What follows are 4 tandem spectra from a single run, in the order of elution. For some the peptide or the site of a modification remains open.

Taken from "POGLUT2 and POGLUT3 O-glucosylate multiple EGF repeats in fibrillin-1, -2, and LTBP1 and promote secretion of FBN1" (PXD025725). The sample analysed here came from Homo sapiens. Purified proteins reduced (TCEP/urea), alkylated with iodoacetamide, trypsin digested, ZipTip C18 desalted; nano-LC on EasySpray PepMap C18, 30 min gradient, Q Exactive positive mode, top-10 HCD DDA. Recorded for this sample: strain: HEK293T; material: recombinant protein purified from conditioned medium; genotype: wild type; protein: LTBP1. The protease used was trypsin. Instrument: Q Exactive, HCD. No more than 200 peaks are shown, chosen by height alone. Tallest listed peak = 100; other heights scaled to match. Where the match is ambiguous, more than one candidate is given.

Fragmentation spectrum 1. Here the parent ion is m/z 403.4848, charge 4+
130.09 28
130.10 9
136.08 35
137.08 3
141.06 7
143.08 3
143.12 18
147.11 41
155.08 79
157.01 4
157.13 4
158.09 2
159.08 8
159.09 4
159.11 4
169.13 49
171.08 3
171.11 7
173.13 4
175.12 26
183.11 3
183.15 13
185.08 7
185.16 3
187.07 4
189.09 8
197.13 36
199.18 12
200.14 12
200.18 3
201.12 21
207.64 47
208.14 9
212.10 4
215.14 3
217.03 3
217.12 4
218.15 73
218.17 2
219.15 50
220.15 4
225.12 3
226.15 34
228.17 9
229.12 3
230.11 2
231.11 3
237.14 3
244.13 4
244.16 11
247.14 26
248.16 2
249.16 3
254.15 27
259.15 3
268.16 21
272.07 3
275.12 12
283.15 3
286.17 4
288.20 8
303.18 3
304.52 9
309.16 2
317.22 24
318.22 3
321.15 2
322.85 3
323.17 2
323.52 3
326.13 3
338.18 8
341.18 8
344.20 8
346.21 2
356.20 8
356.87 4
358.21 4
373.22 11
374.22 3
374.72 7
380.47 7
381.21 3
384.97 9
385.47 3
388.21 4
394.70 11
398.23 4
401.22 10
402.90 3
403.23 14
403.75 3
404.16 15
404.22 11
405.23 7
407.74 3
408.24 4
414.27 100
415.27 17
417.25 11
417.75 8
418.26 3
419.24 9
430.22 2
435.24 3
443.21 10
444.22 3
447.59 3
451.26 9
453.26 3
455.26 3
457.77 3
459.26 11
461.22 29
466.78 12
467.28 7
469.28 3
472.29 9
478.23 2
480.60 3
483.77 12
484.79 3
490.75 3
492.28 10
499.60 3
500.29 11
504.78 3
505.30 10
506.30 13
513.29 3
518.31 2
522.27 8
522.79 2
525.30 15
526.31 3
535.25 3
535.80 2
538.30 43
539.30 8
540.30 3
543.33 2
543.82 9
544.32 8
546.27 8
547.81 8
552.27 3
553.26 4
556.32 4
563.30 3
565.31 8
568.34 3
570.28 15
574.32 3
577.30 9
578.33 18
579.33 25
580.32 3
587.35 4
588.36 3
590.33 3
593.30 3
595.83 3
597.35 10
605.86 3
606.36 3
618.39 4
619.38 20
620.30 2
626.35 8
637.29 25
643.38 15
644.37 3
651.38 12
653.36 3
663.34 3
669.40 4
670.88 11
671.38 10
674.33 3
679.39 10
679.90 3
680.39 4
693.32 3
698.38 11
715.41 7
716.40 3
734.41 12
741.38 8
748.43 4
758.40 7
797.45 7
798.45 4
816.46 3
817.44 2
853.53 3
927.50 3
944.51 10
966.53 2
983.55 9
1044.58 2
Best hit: GPVFVKPKN[Deamidated]TQPVAK 90% or GPVFVKPKNTQ[Deamidated]PVAK 10%
Too few site-determining ions to place the modification firmly.
Precursor error: -5.6 ppm; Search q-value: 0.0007
Peak identities (first sequence): 130.09 is y1-NH3; 143.12 is VA-CO internal; 147.11 is y1; 155.08 is b2; 159.11 is y3(2+); 169.13 is PV-CO internal; 171.11 is VA internal; 197.13 is PV internal; 200.14 is y2-H2O; 201.12 is y2-NH3; 207.64 is y4(2+); 208.14 is y4(2+) isotope; 212.10 is TQ-H2O internal; 218.15 is y2; 219.15 is VF-CO internal; 220.15 is VF-CO internal isotope; 226.15 is a3; 228.17 is VK internal; 230.11 is TQ internal; 244.13 is KN[Deamidated] internal; 247.14 is VF internal; 254.15 is b3; 268.16 is PVA internal; 317.22 is y3; 318.22 is y3 isotope; 323.52 is b9(3+); 341.18 is PKN[Deamidated] internal; 344.20 is PVF internal; 346.21 is VFV internal; 373.22 is a4; 374.22 is a4 isotope; 401.22 is b4; 414.27 is y4; 415.27 is y4 isotope; 418.26 is b8-H2O(2+); 435.24 is y8-NH3(2+); 453.26 is y12(3+); 472.29 is a5; 483.77 is y9-NH3(2+); 492.28 is y9(2+); 500.29 is b5; 525.30 is y5-NH3; 526.31 is y5-NH3 isotope; 547.81 is y10-NH3(2+); 556.32 is y10(2+); 570.28 is PKN[Deamidated]TQ internal; 590.33 is b11-H2O(2+); 597.35 is y11-NH3(2+); 605.86 is y11(2+); 606.36 is y11(2+) isotope; 626.35 is y6-NH3; 643.38 is y6; 670.88 is y12-NH3(2+); 679.39 is y12(2+); 679.90 is y12(2+) isotope; 741.38 is y7-NH3; 758.40 is y7; 853.53 is b8; 983.55 is y9

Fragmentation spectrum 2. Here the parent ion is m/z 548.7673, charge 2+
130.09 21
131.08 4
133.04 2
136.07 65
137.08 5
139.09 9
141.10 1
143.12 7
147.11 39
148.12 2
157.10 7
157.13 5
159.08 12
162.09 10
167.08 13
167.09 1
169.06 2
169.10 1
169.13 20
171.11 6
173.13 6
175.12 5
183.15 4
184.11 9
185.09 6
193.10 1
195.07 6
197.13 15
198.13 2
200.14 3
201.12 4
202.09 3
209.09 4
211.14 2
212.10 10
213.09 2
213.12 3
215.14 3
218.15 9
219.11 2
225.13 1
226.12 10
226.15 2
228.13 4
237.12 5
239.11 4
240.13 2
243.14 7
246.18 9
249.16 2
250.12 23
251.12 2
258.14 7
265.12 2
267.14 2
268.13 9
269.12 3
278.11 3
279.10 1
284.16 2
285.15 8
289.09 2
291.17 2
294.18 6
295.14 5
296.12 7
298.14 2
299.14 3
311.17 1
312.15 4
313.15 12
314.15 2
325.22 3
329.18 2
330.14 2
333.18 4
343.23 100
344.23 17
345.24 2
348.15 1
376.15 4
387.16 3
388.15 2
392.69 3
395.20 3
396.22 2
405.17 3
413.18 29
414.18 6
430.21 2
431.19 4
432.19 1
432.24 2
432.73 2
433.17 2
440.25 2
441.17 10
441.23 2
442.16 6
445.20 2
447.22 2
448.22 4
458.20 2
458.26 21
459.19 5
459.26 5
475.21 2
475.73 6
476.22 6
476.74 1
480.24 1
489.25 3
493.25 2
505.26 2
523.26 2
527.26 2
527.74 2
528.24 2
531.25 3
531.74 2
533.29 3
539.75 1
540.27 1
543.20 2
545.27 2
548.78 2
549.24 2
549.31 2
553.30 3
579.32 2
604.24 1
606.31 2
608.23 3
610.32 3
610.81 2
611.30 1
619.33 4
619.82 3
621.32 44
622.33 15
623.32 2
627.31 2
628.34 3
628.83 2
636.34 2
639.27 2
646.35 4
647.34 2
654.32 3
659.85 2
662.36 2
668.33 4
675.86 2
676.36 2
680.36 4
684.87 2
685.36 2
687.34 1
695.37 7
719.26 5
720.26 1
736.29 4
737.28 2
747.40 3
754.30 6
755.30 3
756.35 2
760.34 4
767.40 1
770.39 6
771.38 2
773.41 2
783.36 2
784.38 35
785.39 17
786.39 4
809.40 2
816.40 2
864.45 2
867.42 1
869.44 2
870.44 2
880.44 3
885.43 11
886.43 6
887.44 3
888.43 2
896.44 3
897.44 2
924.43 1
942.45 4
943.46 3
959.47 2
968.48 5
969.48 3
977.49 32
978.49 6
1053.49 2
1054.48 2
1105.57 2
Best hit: [Delta:H(2)C(2)]-QGTYYDPVK 85%
Precursor error: -3.3 ppm; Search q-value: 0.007
Peak identities: 130.09 is y1-NH3; 131.08 is GT-CO internal; 136.07 is imm Y; 137.08 is imm Y isotope; 147.11 is y1; 148.12 is y1 isotope; 159.08 is GT internal; 169.13 is PV-CO internal; 184.11 is a2; 185.09 is DP-CO internal; 195.07 is b2-NH3; 197.13 is PV internal; 198.13 is PV internal isotope; 212.10 is b2; 213.09 is DP internal; 237.12 is TY-CO internal; 246.18 is y2; 265.12 is TY internal; 279.10 is YD internal; 285.15 is a3; 295.14 is b3-H2O; 296.12 is b3-NH3; 312.15 is DPV internal; 313.15 is b3; 314.15 is b3 isotope; 325.22 is y3-H2O; 343.23 is y3; 344.23 is y3 isotope; 345.24 is y3 2nd isotope; 376.15 is YDP internal; 392.69 is y6(2+); 440.25 is y4-H2O; 441.23 is y4-NH3; 442.16 is YYD internal; 458.20 is b4-H2O; 458.26 is y4; 459.19 is b4-NH3; 459.26 is y4 isotope; 475.21 is YDPV internal; 621.32 is y5; 622.33 is y5 isotope; 639.27 is b5; 736.29 is b6-H2O; 737.28 is b6-NH3; 754.30 is b6; 755.30 is b6 isotope; 784.38 is y6; 785.39 is y6 isotope; 786.39 is y6 2nd isotope; 867.42 is y7-H2O; 885.43 is y7; 886.43 is y7 isotope; 887.44 is y7 2nd isotope; 942.45 is y8

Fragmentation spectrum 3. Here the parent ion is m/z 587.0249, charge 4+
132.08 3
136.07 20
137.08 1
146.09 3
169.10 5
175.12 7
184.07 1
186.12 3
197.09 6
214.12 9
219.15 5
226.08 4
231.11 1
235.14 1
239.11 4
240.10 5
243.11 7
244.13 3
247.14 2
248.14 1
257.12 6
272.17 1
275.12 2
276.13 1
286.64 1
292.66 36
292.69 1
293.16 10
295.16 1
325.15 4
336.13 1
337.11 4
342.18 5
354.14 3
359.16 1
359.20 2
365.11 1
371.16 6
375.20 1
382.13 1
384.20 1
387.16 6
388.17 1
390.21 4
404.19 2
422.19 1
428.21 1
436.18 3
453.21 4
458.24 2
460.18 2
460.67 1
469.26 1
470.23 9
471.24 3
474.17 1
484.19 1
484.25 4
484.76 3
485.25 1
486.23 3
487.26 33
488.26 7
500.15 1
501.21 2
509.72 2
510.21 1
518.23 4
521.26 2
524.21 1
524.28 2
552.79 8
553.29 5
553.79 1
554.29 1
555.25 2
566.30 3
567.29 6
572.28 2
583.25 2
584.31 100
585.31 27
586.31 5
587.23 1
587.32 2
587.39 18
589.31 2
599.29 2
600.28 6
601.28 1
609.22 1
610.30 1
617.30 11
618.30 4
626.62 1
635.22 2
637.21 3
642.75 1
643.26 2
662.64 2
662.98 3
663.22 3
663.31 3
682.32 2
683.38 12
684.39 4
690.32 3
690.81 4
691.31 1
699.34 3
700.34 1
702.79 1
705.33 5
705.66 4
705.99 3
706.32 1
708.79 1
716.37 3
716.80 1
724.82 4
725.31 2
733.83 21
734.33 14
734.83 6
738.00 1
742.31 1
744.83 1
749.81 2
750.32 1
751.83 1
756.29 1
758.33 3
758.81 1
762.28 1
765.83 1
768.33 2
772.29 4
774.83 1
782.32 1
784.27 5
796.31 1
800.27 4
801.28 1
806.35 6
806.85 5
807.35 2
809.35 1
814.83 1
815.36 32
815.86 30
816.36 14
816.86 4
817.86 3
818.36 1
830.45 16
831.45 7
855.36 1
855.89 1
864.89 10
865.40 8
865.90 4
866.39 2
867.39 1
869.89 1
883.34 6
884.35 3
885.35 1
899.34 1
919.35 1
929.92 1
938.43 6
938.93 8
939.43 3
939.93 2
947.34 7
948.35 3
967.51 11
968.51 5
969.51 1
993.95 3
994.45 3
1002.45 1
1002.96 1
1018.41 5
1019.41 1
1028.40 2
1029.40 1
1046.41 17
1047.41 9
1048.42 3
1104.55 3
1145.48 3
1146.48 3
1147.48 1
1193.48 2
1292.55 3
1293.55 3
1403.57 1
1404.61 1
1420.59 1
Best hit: no reliable match

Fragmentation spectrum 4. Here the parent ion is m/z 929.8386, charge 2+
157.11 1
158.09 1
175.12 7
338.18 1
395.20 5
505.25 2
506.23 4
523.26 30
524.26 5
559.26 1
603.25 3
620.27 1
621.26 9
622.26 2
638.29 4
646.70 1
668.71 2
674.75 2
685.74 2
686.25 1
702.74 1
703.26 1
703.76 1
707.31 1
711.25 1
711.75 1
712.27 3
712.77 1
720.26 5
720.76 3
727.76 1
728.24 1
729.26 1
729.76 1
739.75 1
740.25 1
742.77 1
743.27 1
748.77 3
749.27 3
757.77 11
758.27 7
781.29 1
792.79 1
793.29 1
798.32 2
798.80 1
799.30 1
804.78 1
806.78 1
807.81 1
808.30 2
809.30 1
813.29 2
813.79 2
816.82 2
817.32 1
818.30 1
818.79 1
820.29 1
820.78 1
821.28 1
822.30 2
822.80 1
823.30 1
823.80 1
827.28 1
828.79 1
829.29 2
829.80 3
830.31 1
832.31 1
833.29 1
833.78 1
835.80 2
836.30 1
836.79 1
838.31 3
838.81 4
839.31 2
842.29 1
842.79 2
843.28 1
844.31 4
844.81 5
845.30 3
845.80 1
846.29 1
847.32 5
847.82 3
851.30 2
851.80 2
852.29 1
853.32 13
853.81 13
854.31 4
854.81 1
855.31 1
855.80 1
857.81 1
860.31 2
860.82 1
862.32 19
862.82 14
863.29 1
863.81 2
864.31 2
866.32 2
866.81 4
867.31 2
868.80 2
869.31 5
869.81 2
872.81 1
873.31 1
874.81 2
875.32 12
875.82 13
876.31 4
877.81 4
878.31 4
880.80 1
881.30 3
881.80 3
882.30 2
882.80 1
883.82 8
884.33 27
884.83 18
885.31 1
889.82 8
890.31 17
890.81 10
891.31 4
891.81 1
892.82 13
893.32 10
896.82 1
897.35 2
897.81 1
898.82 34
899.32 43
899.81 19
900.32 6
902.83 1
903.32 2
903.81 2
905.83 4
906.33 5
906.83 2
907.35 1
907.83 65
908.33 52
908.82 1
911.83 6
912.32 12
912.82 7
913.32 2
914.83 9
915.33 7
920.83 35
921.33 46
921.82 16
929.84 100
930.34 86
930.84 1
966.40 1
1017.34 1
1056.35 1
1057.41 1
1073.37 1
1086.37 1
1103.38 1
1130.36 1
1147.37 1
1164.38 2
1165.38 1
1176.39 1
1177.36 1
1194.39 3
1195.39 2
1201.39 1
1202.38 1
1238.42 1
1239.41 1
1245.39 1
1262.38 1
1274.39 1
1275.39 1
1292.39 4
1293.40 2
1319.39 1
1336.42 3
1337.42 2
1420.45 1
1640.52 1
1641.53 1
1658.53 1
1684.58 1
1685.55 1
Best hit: no confident match